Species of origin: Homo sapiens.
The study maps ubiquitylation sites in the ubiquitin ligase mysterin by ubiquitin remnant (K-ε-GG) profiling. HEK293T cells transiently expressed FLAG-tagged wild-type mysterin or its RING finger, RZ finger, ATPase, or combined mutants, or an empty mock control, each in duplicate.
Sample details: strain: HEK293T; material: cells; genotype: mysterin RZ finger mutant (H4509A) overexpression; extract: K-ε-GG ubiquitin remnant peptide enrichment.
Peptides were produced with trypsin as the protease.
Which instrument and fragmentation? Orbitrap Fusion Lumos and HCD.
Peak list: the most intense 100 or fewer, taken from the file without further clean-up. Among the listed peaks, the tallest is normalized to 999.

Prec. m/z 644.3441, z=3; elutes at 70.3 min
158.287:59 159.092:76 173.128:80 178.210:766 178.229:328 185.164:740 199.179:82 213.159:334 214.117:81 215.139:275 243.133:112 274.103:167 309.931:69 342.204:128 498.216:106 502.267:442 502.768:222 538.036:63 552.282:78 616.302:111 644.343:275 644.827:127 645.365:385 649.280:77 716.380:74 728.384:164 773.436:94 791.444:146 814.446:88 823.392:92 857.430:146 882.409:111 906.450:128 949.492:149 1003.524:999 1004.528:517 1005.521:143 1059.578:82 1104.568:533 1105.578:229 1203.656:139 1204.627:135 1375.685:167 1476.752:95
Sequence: VIELTGDVTPDMK[GG]SIAK, 55%; else VIELTGDVTPDMKSIAK[GG], 40%
From protein: Activating signal cointegrator 1 complex subunit 3 (ASCC3, Q8N3C0)
Protein's organism: Homo sapiens
Fragment assignments for the first candidate: 791.444 is y6; 1003.524 is y8; 502.267 is y8^2; 1104.568 is y9; 1203.656 is y10; 1375.685 is y12; 1476.752 is y13; 213.159 is b2; 342.204 is b3; 728.384 is b7; 857.430 is b15^2; 773.436 is y6-H2O; 185.164 is a2; 644.343 is prec^3; 215.139 is int. LT; 243.133 is int. IE; 274.103 is int. TGD; 502.768 is y8^2+i; 1004.528 is y8+i; 1105.578 is y9+i